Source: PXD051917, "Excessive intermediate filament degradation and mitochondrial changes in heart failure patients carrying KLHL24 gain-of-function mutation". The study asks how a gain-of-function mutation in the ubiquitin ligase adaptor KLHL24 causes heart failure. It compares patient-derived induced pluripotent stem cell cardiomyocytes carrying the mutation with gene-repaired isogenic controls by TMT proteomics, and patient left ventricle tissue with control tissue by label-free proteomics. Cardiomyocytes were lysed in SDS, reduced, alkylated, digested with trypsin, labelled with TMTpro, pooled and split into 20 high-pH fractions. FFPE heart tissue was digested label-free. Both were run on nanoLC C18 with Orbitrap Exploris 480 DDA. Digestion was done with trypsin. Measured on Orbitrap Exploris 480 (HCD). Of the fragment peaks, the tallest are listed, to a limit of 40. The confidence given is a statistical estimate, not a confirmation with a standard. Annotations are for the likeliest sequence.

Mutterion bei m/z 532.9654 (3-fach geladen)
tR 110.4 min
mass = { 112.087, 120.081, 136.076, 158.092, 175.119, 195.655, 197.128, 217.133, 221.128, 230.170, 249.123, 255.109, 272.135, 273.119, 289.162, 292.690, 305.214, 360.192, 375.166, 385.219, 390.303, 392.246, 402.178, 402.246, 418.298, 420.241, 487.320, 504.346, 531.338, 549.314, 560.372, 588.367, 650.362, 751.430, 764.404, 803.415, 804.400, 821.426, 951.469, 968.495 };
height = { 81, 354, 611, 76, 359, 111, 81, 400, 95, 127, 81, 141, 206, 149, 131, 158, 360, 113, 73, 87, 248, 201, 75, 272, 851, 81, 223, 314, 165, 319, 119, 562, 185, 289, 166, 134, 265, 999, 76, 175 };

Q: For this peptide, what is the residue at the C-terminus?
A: Arginine, written R.

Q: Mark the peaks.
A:
112.087 → R-NH3 immonium
120.081 → F immonium
158.092 → y1-NH3
175.119 → y1
221.128 → internal TF-CO
249.123 → internal TF
255.109 → internal GNT-H2O
272.135 → y2-NH3
273.119 → internal GNT
289.162 → y2
305.214 → cleaved tag
385.219 → y3-NH3
390.303 → a1
402.246 → y3
418.298 → b1
504.346 → a2
549.314 → y4
650.362 → y5
764.404 → y6
803.415 → y7-H2O
804.400 → y7-NH3
821.426 → y7
951.469 → y8-NH3
968.495 → y8

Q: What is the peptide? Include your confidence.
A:
* (+304.21)-LNPFGNTFLNR [confident]

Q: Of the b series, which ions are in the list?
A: b1.

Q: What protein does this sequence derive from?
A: EH domain-containing protein 2 (EHD2, Q9NZN4), residues 125 to 135.